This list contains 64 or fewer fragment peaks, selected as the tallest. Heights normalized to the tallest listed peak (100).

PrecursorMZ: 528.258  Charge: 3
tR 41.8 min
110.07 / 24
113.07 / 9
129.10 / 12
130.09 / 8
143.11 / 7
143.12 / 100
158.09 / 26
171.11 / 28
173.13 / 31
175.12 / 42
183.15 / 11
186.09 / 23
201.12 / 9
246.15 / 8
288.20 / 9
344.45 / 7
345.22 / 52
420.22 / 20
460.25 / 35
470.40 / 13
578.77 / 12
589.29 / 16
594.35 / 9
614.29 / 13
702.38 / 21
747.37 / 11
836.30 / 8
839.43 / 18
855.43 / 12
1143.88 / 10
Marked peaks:
175.12	y1
288.20	y2
345.22	y3
460.25	y4
589.29	y5
702.38	y6
839.43	y7
420.22	y7 2+
578.77	y10 2+
614.29	y11 2+
171.11	b2
158.09	y1-NH3
747.37	y14-H2O 2+
143.12	a2
186.09	internal NA
110.07	H immonium
Candidate: AVNAAGMEHIEN[+0.9840]GLR (confidence 99%)
Elemental formula: C65H107N21O23S
Calculated monoisotopic mass: 1581.7569 Da
Bonds covered: 10 of 14
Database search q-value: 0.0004
Source protein: Histidinol-phosphate aminotransferase (hisC, A0A0K2G736)
Residues: 278-292
Organism: Nitrospira moscoviensis
Order taken from the database: A1-V2, N3-A4, G6-E8

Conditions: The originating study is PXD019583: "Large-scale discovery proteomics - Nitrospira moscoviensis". The sample originates from Nitrospira moscoviensis. Recorded for this sample: run type: fraction series; strain: M-1; genome: NZ_CP011801.1; material: cells; medium: NOB mineral salts medium with nitrite; setting: membrane bioreactor, steady state; extract: soluble protein fraction, high pH reversed-phase fractionated; fraction: high pH fraction 2. The digestion used trypsin. The instrument was Q Exactive.